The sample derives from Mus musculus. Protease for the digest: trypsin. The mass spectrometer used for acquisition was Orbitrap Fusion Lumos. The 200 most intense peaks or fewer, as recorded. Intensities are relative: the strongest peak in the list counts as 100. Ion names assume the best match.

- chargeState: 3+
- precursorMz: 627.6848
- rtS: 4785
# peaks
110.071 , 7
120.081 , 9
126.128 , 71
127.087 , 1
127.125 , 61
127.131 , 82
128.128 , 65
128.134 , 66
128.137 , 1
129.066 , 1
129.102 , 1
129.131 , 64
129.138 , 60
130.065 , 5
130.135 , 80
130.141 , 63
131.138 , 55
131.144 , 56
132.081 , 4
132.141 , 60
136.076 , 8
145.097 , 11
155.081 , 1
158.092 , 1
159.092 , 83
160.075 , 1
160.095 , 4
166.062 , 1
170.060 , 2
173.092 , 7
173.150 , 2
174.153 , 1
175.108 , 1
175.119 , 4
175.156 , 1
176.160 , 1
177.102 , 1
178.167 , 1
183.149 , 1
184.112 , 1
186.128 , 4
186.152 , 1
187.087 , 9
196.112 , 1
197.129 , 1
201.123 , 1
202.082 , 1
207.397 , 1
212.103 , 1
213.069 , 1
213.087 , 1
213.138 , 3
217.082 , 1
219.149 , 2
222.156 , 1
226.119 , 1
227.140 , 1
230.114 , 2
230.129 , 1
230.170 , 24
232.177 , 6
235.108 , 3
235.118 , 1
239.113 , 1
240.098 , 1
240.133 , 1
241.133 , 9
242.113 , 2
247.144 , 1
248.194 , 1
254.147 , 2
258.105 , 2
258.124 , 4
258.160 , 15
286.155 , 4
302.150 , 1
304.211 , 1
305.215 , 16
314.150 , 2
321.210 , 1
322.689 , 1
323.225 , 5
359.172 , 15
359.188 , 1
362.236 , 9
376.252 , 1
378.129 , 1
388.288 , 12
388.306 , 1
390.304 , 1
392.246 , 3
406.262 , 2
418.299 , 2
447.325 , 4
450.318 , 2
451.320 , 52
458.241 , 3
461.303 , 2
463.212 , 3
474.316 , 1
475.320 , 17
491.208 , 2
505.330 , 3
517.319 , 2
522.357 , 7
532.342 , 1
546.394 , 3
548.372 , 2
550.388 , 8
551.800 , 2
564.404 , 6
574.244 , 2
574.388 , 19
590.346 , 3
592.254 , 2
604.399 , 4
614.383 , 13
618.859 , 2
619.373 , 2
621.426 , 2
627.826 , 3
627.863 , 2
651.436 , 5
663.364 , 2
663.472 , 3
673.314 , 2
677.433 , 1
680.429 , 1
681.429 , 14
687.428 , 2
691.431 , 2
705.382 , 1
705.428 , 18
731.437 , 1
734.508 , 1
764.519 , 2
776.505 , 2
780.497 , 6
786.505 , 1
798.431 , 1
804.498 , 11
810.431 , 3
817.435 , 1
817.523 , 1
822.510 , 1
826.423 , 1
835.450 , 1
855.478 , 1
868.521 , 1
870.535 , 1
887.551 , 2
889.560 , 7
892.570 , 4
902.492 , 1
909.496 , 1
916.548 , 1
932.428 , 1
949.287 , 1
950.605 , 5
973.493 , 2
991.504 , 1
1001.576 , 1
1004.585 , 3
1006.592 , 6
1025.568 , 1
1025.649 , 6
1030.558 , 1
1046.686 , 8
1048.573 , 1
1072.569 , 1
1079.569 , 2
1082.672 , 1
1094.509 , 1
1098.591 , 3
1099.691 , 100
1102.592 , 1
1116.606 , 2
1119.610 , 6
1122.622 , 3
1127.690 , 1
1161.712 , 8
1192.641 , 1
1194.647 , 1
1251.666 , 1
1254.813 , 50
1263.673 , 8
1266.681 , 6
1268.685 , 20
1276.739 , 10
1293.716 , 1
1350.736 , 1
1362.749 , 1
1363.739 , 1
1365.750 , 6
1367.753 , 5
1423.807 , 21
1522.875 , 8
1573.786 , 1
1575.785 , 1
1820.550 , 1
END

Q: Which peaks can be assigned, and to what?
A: y(1) 451.320 | y(2) 614.383 | y(3) 1046.686 | y(4) 1161.712 | y(5) 1276.739 | y(6) 1423.807 | y(7) 1522.875 | b(2) 173.092 | b(3) 359.172 | b(4) 458.241 | b(2)-H2O 155.081 | a(2) 145.097 | FDD internal 378.129 | DDK(tmtpro) internal 663.364 | FDDK(tmtpro) internal 810.431 | DDK(tmtpro)Y internal 826.423 | F immonium 120.081 | Y immonium 136.076 | W immonium 159.092 | cleaved tag 305.215 | tag reporter 126.128 | tag reporter 127.125 | tag reporter 127.131 | tag reporter 128.128 | tag reporter 128.134 | tag reporter 128.137 | tag reporter 129.131 | tag reporter 129.138 | tag reporter 130.135 | tag reporter 130.141 | tag reporter 131.138 | tag reporter 131.144 | tag reporter 132.141 | W immonium isotope 160.095

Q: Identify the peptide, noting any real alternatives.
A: TAWVFDDK(tmtpro)YK(tmtpro)
Confidence in the match: secure

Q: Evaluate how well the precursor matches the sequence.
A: Referenced to the computed m/z of 627.6849, the error is -0.2 ppm.

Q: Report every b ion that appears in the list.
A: b2, b3 and b4.

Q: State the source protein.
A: Eukaryotic translation initiation factor 2 subunit 1 (Eif2s1, Q6ZWX6), residues 134 to 143.

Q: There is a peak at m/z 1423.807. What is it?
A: Ion y(6) is the peak at m/z 1423.807: the last 6 residues (FDDKYK), charge 1+.